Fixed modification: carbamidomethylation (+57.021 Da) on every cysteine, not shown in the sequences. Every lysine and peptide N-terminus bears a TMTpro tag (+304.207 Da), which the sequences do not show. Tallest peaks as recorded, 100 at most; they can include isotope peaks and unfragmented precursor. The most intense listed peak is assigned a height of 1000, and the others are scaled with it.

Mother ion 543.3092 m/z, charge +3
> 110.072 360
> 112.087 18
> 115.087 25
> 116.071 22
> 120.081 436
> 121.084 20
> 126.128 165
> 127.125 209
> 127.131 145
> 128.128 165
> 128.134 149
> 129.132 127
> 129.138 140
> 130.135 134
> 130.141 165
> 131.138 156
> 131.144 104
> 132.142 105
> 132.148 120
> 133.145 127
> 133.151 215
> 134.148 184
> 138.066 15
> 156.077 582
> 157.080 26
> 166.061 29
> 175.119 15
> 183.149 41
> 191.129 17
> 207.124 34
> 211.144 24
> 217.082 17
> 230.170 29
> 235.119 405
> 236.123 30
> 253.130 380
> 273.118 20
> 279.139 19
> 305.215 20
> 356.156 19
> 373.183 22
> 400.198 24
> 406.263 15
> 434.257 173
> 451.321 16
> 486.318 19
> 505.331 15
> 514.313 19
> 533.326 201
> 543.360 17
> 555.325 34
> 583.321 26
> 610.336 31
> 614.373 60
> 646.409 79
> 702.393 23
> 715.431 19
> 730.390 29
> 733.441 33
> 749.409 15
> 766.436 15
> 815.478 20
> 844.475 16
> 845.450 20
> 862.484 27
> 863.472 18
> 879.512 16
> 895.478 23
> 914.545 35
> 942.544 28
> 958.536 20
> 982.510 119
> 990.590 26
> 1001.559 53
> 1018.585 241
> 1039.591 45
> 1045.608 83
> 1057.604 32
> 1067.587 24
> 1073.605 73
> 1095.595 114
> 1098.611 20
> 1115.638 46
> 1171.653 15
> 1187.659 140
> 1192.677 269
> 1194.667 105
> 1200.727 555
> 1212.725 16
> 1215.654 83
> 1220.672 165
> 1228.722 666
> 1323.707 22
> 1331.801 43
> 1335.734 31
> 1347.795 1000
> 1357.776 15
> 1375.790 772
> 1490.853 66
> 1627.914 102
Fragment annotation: immonium H 110.072 | immonium R-NH3 112.087 | immonium F 120.081 | immonium F isotope 121.084 | tag reporter 126.128 | tag reporter 127.125 | tag reporter 127.131 | tag reporter 128.128 | tag reporter 128.134 | tag reporter 129.132 | tag reporter 129.138 | tag reporter 130.135 | tag reporter 130.141 | tag reporter 131.138 | tag reporter 131.144 | tag reporter 132.142 | tag reporter 132.148 | tag reporter 133.145 | tag reporter 133.151 | tag reporter 134.148 | y1-H2O 138.066 | y1 156.077 | y1 isotope 157.080 | int PI-CO 183.149 | int PI 211.144 | int SE 217.082 | y2-H2O 235.119 | y2-H2O isotope 236.123 | y2 253.130 | cleaved tag 305.215 | int SER 373.183 | y3 400.198 | a1 406.263 | b1 434.257 | a2 505.331 | int RPIF 514.313 | b2 533.326 | y5 610.336 | b3 646.409 | b4-H2O 715.431 | b4 733.441 | y6-NH3 749.409 | y6 766.436 | b5-H2O 844.475 | b5 862.484 | y7 895.478 | y8 982.510 | a6 990.590 | b6-NH3 1001.559 | b6 1018.585 | y9 1095.595 | b7-NH3 1098.611 | b7 1115.638 | y10 1194.667 | a8 1200.727 | b8 1228.722 | a9 1347.795 | b9-H2O 1357.776 | b9 1375.790 | parent 1627.914
Likeliest peptide: EVLSERPIFPH
Confidence in the match: 99%
Other contenders: none found
Modified residues: only the fixed ones | Theoretical neutral mass: 1626.9054 Da | Precursor mass error: +0.2 ppm | Backbone bonds with an ion: 10 of 10 | Taxon: Python bivittatus | Specificity: one end was not made by the enzyme

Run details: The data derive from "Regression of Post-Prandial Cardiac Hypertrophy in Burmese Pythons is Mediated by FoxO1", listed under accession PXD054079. The biological material was derived from Python bivittatus. The protease used was trypsin. The peptides were measured on Q Exactive HF-X. Charge deconvolution was applied to those fragments whose charge was readable.